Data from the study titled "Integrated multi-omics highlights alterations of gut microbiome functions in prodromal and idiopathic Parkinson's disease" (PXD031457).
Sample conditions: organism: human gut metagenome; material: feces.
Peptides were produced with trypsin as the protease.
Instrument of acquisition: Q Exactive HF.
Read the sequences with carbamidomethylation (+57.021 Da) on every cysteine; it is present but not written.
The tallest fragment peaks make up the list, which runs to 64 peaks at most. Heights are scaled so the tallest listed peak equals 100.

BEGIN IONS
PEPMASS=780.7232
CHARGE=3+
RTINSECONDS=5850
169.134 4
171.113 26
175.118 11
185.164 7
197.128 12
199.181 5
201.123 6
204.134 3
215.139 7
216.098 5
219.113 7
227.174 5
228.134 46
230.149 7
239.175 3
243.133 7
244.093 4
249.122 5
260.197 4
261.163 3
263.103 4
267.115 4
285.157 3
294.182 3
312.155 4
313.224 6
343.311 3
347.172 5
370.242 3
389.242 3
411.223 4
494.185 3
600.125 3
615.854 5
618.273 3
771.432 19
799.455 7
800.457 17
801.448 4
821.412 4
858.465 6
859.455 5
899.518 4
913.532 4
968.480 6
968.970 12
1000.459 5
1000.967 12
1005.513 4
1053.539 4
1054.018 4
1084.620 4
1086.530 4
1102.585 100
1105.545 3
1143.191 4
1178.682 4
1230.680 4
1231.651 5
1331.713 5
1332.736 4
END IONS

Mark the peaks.
m/z 1102.585: y10
m/z 228.134: b3
m/z 171.113: b2
m/z 771.432: y7
m/z 1000.967: y18++ 13C
m/z 968.970: y18-CH4SO++ 13C
m/z 175.118: y1
m/z 215.139: internal EL-CO
m/z 243.133: internal EL
m/z 230.149: internal TK
m/z 968.480: y18-CH4SO++
m/z 858.465: y8
m/z 1000.459: y18++
m/z 615.854: y11++
m/z 859.455: y8 13C
m/z 1331.713: y12
m/z 1230.680: y11
m/z 821.412: y14++
m/z 1005.513: y9
m/z 1332.736: y12 13C
m/z 244.093: internal GAD
m/z 294.182: y5++

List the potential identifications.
{"GLGLGADDYM(ox)TKPFSPSELVAR": "99%"}

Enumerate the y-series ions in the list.
y1, y5, y7, y8, y9, y10, y11, y12, y14 and y18.

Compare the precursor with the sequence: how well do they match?
Compared with the calculated m/z (780.7229), the error amounts to +0.4 ppm.